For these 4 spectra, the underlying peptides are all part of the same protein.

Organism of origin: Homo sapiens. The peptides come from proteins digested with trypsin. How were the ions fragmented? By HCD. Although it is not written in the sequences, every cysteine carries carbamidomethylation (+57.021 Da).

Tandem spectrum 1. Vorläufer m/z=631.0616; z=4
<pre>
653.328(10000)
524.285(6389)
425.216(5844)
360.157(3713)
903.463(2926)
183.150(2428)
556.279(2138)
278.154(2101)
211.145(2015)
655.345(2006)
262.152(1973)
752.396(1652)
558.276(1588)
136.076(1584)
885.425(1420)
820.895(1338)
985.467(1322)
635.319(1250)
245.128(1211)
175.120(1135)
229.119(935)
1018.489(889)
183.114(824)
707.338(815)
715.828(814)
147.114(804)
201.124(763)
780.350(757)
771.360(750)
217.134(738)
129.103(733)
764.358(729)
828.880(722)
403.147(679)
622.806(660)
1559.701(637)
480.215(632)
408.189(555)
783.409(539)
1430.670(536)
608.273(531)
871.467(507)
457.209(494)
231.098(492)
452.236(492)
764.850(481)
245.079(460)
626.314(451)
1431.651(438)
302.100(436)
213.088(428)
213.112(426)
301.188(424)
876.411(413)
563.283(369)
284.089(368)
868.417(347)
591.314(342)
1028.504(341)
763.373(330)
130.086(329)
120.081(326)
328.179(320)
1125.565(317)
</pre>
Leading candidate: LPPPADYNKEITEGDEVEVYSR - 99%
Fragment ions: 136.076 is Y immonium | 175.120 is y1 | 183.150 is a2 | 201.124 is int(EV-CO) | 211.145 is b2 | 213.088 is int(TE-H2O) | 213.112 is y3++ | 229.119 is int(EV) | 231.098 is int(TE) | 245.079 is int(DE) | 245.128 is y2-NH3 | 262.152 is y2 | 284.089 is int(EGD-H2O) | 302.100 is int(EGD) | 403.147 is int(TEGD) | 408.189 is y3-NH3 | 425.216 is y3 | 524.285 is y4 | 563.283 is b10++ | 591.314 is b6 | 635.319 is y5-H2O | 653.328 is y5 | 752.396 is y6 | 820.895 is b15++ | 868.417 is b8 | 876.411 is b16-H2O++ | 885.425 is b16++ | 1125.565 is b10

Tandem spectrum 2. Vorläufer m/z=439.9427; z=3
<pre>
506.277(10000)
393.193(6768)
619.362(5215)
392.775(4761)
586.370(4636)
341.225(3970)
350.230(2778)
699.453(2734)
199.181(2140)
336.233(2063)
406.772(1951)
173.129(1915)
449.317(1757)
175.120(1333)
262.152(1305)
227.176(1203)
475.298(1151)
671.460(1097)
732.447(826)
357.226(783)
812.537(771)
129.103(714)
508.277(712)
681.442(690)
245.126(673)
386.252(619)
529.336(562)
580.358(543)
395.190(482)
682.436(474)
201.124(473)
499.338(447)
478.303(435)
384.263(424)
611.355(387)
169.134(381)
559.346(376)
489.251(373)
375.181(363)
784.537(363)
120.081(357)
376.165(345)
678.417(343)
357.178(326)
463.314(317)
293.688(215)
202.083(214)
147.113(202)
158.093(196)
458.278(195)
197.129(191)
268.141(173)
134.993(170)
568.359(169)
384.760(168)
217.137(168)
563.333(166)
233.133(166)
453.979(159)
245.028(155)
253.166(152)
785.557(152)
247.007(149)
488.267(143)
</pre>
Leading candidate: SLRTKLLLMSR - 99%
Fragment ions: 158.093 is y1-NH3 | 173.129 is a2 | 175.120 is y1 | 199.181 is int(LL-CO) | 201.124 is b2 | 227.176 is int(LL) | 245.126 is y2-NH3 | 262.152 is y2 | 293.688 is b5++ | 341.225 is b6-H2O++ | 350.230 is b6++ | 357.226 is b3 | 375.181 is y3-H2O | 376.165 is y3-NH3 | 386.252 is int(RTK) | 393.193 is y3 | 406.772 is b7++ | 458.278 is b4 | 463.314 is b8++ | 488.267 is y4-H2O | 489.251 is y4-NH3 | 499.338 is int(LRTK) | 506.277 is y4 | 559.346 is y9++ | 568.359 is b5-H2O | 586.370 is b5 | 619.362 is y5 | 671.460 is a6 | 681.442 is b6-H2O | 699.453 is b6 | 732.447 is y6 | 812.537 is b7

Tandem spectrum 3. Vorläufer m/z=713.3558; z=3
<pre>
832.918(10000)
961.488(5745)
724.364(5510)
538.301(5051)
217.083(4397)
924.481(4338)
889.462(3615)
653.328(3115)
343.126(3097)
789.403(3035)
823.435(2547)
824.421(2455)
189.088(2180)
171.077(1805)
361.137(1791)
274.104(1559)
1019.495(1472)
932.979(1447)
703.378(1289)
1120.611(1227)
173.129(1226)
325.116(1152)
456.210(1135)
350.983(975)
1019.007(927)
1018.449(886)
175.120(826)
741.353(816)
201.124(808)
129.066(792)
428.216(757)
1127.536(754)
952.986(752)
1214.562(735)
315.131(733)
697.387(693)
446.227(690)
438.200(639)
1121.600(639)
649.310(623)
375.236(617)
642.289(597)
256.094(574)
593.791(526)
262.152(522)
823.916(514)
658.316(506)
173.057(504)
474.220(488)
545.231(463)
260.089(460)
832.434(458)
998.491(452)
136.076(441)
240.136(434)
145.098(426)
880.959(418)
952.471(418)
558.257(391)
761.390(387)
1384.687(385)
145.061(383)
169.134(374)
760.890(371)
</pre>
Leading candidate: TDGSISGDRQ(deam)PVTVADYISR - 99%
Fragment ions: 136.076 is Y immonium | 145.061 is int(GS) | 173.057 is int(DG) | 173.129 is int(SI-CO) | 175.120 is y1 | 189.088 is a2 | 201.124 is int(SI) | 217.083 is b2 | 256.094 is b3-H2O | 260.089 is int(DGS) | 262.152 is y2 | 274.104 is b3 | 343.126 is b4-H2O | 361.137 is b4 | 375.236 is y3 | 446.227 is a5 | 456.210 is b5-H2O | 474.220 is b5 | 538.301 is y4 | 558.257 is b11++ | 649.310 is b13-H2O++ | 653.328 is y5 | 658.316 is b13++ | 703.378 is y12++ | 724.364 is y6 | 760.890 is y13++ | 761.390 is y13++ isotope | 789.403 is y14++ | 823.435 is y7 | 823.916 is y15-H2O++ | 832.918 is y15++ | 889.462 is y16++ | 924.481 is y8 | 932.979 is y17++ | 961.488 is y18++ | 1018.449 is b10 | 1019.007 is y19++ | 1120.611 is y10 | 1214.562 is b12

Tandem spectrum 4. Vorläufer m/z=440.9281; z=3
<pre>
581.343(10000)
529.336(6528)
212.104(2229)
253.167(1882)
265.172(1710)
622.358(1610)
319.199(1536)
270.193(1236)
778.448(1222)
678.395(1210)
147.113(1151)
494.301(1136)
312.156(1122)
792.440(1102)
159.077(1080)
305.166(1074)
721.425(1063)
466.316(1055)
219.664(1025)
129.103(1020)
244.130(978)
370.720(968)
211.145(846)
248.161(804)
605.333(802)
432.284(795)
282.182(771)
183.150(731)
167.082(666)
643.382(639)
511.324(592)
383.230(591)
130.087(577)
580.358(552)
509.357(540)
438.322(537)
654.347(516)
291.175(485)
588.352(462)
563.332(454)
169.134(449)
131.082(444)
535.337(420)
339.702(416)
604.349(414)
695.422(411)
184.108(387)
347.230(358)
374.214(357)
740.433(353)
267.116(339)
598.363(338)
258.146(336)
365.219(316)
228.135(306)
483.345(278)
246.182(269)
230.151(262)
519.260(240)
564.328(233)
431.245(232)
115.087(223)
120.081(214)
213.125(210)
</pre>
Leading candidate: LRPVN(deam)PNPLATK - 99%
Fragment ions: 129.103 is y1-H2O | 130.087 is y1-NH3 | 147.113 is y1 | 183.150 is int(PL-CO) | 184.108 is int(PN-CO) | 211.145 is int(PL) | 212.104 is int(PN) | 230.151 is y2-H2O | 248.161 is y2 | 253.167 is b2-NH3 | 265.172 is y5++ | 270.193 is b2 | 282.182 is int(PLA) | 291.175 is b5++ | 312.156 is int(PVN(deam)) | 319.199 is y3 | 339.702 is b6++ | 370.720 is y7++ | 383.230 is int(PLAT) | 432.284 is y4 | 438.322 is a4 | 466.316 is b4 | 511.324 is y5-H2O | 529.336 is y5 | 563.332 is b5-H2O | 581.343 is b5 | 604.349 is y11++ | 643.382 is y6 | 678.395 is b6 | 740.433 is y7 | 792.440 is b7

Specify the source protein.
RNA-binding protein FXR2 (FXR2, P51116).

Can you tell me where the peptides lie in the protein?
LPPPADYNKEITEGDEVEVYSR (59-80), LRPVNPNPLATK (122-133), SLRTKLLLMSR (201-211), TDGSISGDRQPVTVADYISR (598-617).

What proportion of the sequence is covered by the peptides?
The coverage comes to 65 of 673 residues, or 10%.